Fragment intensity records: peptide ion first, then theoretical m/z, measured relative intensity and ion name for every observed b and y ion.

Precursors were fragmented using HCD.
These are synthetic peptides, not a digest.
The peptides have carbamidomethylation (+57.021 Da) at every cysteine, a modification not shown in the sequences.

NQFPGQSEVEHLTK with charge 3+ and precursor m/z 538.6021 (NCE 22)
243.109 ... 32 "b2"
248.160 ... 2 "y2"
363.711 ... 1 "y6++"
390.177 ... 13 "b3"
471.748 ... 3 "y8++"
498.303 ... 1 "y4"
564.288 ... 4 "y10++"
612.815 ... 99 "y11++"
627.346 ... 2 "y5"
686.349 ... 100 "y12++"
726.414 ... 3 "y6"
750.378 ... 2 "y13++"
942.489 ... 2 "y8"

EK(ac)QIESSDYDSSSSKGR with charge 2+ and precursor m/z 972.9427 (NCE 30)
175.119 ... 5 "y1"
232.140 ... 21 "y2"
300.155 ... 51 "b2"
428.214 ... 66 "b3"
447.267 ... 6 "y4"
541.298 ... 8 "b4"
621.331 ... 5 "y6"
670.341 ... 15 "b5"
708.363 ... 49 "y7"
759.339 ... 6 "y14++"
823.390 ... 42 "y8"
908.421 ... 22 "y16++"
986.454 ... 44 "y9"
1101.481 ... 29 "y10"
1188.513 ... 47 "y11"
1275.545 ... 100 "y12"
1404.587 ... 94 "y13"
1517.671 ... 48 "y14"

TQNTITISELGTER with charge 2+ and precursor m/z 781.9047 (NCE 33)
175.119 ... 12 "y1"
230.114 ... 66 "b2"
304.162 ... 2 "y2"
344.156 ... 14 "b3"
405.209 ... 3 "y3"
445.204 ... 19 "b4"
462.231 ... 13 "y4"
558.288 ... 5 "b5"
575.315 ... 16 "y5"
659.336 ... 1 "b6"
704.357 ... 9 "y6"
791.389 ... 50 "y7"
904.473 ... 26 "y8"
988.495 ... 2 "b9"
1005.521 ... 100 "y9"
1118.605 ... 31 "y10"
1219.653 ... 16 "y11"
1333.696 ... 36 "y12"

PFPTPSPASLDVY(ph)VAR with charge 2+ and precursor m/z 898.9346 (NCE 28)
175.119 ... 5 "y1"
245.128 ... 53 "b2"
246.156 ... 2 "y2"
342.181 ... 9 "b3"
345.224 ... 1 "y3"
443.229 ... 26 "b4"
585.781 ... 52 "y10++"
588.254 ... 7 "y4"
627.314 ... 6 "b6"
629.297 ... 8 "y11++"
677.824 ... 100 "y12++"
687.323 ... 18 "y5"
728.348 ... 17 "y13++"
776.874 ... 92 "y14++"
795.404 ... 1 "b8"
802.349 ... 14 "y6"
850.408 ... 31 "y15++"
915.434 ... 8 "y7"
1002.466 ... 15 "y8"
1073.503 ... 7 "y9"
1110.547 ... 3 "b11"
1170.555 ... 49 "y10"
1257.588 ... 12 "y11"
1354.640 ... 80 "y12"
1455.688 ... 7 "y13"
1552.741 ... 16 "y14"

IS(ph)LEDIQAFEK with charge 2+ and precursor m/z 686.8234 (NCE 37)
147.113 ... 63 "y1"
276.155 ... 31 "y2"
281.090 ... 11 "b2"
423.224 ... 72 "y3"
494.261 ... 100 "y4"
622.320 ... 44 "y5"
735.404 ... 40 "y6"
850.430 ... 47 "y7"
979.473 ... 45 "y8"
1092.557 ... 14 "y9"

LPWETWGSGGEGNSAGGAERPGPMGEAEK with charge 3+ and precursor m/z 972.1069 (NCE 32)
147.113 ... 28 "y1"
211.144 ... 36 "b2"
276.155 ... 8 "y2"
347.193 ... 21 "y3"
397.223 ... 18 "b3"
476.235 ... 6 "y4"
526.266 ... 27 "b4"
533.257 ... 13 "y5"
536.266 ... 5 "y10++"
627.314 ... 15 "b5"
693.328 ... 10 "y14++"
728.846 ... 4 "y15++"
761.350 ... 7 "y7"
772.362 ... 6 "y16++"
818.371 ... 4 "y8"
829.384 ... 8 "y17++"
857.894 ... 26 "y18++"
915.424 ... 32 "y9"
922.416 ... 9 "y19++"
950.926 ... 12 "y20++"
957.446 ... 5 "b8"
979.437 ... 39 "y21++"
1000.448 ... 5 "b20++"
1014.468 ... 8 "b9"
1022.953 ... 29 "y22++"
1051.464 ... 100 "y23++"
1071.489 ... 12 "b10"
1144.503 ... 50 "y24++"
1195.027 ... 47 "y25++"
1200.568 ... 11 "y11"
1257.553 ... 4 "b12"
1259.549 ... 28 "y26++"
1271.605 ... 5 "y12"
1328.626 ... 10 "y13"
1352.588 ... 24 "y27++"
1384.604 ... 5 "b28++"
1385.648 ... 24 "y14"
1456.685 ... 11 "y15"
1543.717 ... 7 "y16"
1714.781 ... 6 "y18"

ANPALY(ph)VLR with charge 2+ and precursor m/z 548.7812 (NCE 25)
175.119 ... 2 "y1"
186.087 ... 7 "b2"
283.140 ... 1 "b3"
354.177 ... 2 "b4"
456.241 ... 100 "y7++"
513.263 ... 1 "y8++"
630.301 ... 6 "y4"
743.385 ... 9 "y5"
814.422 ... 5 "y6"
911.475 ... 17 "y7"

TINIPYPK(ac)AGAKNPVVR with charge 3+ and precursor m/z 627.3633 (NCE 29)
175.119 ... 3 "y1"
215.139 ... 22 "b2"
329.182 ... 44 "b3"
442.266 ... 5 "b4"
470.309 ... 2 "y4"
541.327 ... 3 "y10++"
584.352 ... 3 "y5"
589.854 ... 100 "y11++"
671.385 ... 11 "y12++"
712.446 ... 2 "y6"
719.912 ... 91 "y13++"
776.454 ... 10 "y14++"
783.484 ... 1 "y7"
833.475 ... 12 "y15++"
840.505 ... 8 "y8"
911.542 ... 9 "y9"
1081.648 ... 2 "y10"
1178.700 ... 13 "y11"
1438.817 ... 3 "y13"

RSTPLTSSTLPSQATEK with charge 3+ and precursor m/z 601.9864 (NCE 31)
147.113 ... 4 "y1"
221.624 ... 3 "b4++"
278.166 ... 2 "b5++"
328.690 ... 12 "b6++"
345.188 ... 4 "b3"
372.206 ... 1 "b7++"
377.203 ... 3 "y3"
380.695 ... 23 "y7++"
437.237 ... 2 "y8++"
448.240 ... 18 "y4"
555.325 ... 17 "b5"
576.299 ... 3 "y5"
656.373 ... 14 "b6"
663.331 ... 8 "y6"
743.405 ... 11 "b7"
760.384 ... 100 "y7"
830.437 ... 4 "b8"
873.468 ... 8 "y8"
931.484 ... 18 "b9"
974.515 ... 5 "y9"
1044.568 ... 7 "b10"
1061.547 ... 2 "y10"
1148.579 ... 1 "y11"

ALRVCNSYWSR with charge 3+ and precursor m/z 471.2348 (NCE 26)
175.119 ... 10 "y1"
185.128 ... 3 "b2"
224.619 ... 2 "y3++"
262.151 ... 19 "y2"
300.668 ... 3 "b5++"
306.150 ... 3 "y4++"
341.230 ... 6 "b3"
357.689 ... 2 "b6++"
401.205 ... 10 "b7++"
440.298 ... 3 "b4"
448.230 ... 100 "y3"
600.329 ... 13 "b5"
611.294 ... 46 "y4"
614.288 ... 14 "y9++"
670.830 ... 3 "y10++"
698.326 ... 16 "y5"
714.372 ... 17 "b6"
801.404 ... 20 "b7"
812.369 ... 3 "y6"
964.467 ... 3 "b8"

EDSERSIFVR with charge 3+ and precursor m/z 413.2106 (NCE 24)
175.119 ... 9 "y1"
211.132 ... 9 "y3++"
245.077 ... 2 "b2"
274.187 ... 17 "y2"
389.240 ... 17 "y6++"
421.256 ... 100 "y3"
453.761 ... 13 "y7++"
497.277 ... 51 "y8++"
534.340 ... 5 "y4"
554.791 ... 20 "y9++"
621.372 ... 4 "y5"

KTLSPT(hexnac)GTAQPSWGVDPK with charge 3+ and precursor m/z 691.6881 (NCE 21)
244.166 ... 70 "y2"
359.193 ... 3 "y3"
430.266 ... 6 "b4"
443.227 ... 64 "y8++"
507.256 ... 8 "y9++"
515.282 ... 7 "y5"
594.809 ... 8 "b10++"
701.362 ... 7 "y6"
822.399 ... 2 "y14++"
885.446 ... 100 "y8"
915.449 ... 2 "b16++"
989.515 ... 2 "b8"
1013.505 ... 8 "y9"
1060.552 ... 3 "b9"
1188.611 ... 18 "b10"